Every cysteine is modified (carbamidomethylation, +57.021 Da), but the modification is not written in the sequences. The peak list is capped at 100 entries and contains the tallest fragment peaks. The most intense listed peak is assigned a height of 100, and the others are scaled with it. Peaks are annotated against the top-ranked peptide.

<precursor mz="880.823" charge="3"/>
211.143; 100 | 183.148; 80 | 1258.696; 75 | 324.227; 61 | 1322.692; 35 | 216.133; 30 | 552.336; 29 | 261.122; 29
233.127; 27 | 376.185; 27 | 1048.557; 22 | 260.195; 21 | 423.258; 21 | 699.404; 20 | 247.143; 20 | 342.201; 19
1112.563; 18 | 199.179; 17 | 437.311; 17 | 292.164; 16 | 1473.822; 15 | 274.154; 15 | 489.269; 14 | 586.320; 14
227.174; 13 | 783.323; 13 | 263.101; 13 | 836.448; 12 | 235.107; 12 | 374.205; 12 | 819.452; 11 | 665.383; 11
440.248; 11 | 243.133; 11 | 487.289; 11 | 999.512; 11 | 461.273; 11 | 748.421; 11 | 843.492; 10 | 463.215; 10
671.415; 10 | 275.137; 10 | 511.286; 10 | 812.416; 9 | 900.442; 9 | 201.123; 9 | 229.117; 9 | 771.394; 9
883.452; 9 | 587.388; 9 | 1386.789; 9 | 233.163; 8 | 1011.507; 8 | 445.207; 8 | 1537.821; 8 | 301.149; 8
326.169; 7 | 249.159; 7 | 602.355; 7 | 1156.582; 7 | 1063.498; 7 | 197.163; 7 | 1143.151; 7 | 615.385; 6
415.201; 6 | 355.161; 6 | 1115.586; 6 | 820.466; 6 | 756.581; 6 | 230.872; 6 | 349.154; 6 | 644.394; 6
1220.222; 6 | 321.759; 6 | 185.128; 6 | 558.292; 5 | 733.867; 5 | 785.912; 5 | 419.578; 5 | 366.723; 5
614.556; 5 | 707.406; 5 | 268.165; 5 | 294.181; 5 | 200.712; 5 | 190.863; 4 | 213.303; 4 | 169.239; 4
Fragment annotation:
ion	m/z
y(11)-CH4SO	1258.696
y(11)	1322.692
y(9)-CH4SO	1048.557
y(2)	260.195
y(3)	423.258
b(12)-H2O 2+	699.404
y(9)	1112.563
b(2)	292.164
y(13)-CH4SO	1473.822
b(2)-H2O	274.154
y(7)-CH4SO	819.452
y(5)	665.383
y(6)-CH4SO	748.421
b(7)	843.492
b(2)-NH3	275.137
y(6)	812.416
y(7)	883.452
a(5)	587.388
y(12)-CH4SO	1386.789
y(8)	1011.507
y(13)	1537.821
b(5)	615.385
Best hit: KYPIIIDFLSKPITQAM[Oxidation]LEYLK, 0.99
Chemical formula: C126H202N26O33S | Theoretical neutral mass: 2639.4648 Da | Explained intensity: 30% | Precursor neutral mass: 2639.447 Da

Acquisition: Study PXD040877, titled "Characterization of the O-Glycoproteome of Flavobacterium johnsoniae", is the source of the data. The sample material stems from Flavobacterium johnsoniae UW101. Sample details: strain: UW101; material: soluble fraction; extract: SDS-PAGE gel bands, trypsin digest. The enzyme used for digestion was trypsin. Tandem mass spectra were obtained on Orbitrap Fusion Lumos.